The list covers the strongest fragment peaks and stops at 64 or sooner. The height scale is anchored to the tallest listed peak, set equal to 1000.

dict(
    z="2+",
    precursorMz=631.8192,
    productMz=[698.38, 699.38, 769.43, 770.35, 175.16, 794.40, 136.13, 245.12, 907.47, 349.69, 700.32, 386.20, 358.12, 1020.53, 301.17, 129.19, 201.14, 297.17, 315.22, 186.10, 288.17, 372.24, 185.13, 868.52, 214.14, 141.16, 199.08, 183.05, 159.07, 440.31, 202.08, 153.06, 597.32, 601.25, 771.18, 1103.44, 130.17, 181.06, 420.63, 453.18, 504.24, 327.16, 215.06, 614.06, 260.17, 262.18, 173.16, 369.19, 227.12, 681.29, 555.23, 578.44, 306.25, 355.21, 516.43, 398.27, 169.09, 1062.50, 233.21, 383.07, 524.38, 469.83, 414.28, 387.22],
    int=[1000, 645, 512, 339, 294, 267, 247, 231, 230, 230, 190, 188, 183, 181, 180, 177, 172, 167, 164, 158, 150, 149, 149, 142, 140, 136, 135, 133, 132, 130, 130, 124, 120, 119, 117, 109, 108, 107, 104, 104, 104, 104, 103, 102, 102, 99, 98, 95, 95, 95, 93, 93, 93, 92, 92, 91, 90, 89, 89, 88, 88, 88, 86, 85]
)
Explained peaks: y1 = 175.16, y2 = 288.17, y4 = 504.24, y5 = 601.25, y5 2+ = 301.17, y6 = 698.38, y6 2+ = 349.69, y7 = 769.43, y8 = 868.52, b2-H3PO4 = 183.05, b3-H3PO4 = 297.17
Call: LS[Phospho]NVAPPCILR
How sure: 0.99
Other possibilities: none close
Modifications: phosphorylation on S2
Formula: C52H92N15O17PS
Monoisotopic mass: 1261.6254 Da
Error: -1.2 ppm
Intensity explained: 29%
Backbone bonds with an ion: 7 of 10
Source protein: Microtubule-associated protein RP/EB family member 3 (Mapre3, Q5XIT1)
Location: 175-185
Protein's organism: Rattus norvegicus
Observed mass: 1261.624 Da
Stretches of unproven order: L1-N3, C8-I9

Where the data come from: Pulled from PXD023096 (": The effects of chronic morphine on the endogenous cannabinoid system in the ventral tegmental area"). The specimen is from Rattus norvegicus. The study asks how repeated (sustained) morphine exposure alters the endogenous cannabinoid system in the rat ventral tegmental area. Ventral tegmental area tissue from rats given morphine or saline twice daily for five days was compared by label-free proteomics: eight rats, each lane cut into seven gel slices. Sample conditions: strain: Sprague Dawley; material: ventral tegmental area tissue; extract: RIPA lysate, SDS-PAGE in-gel trypsin digest. The instrument was Orbitrap Fusion Lumos. Fragment masses are of low resolution, good to about 0.5 m/z.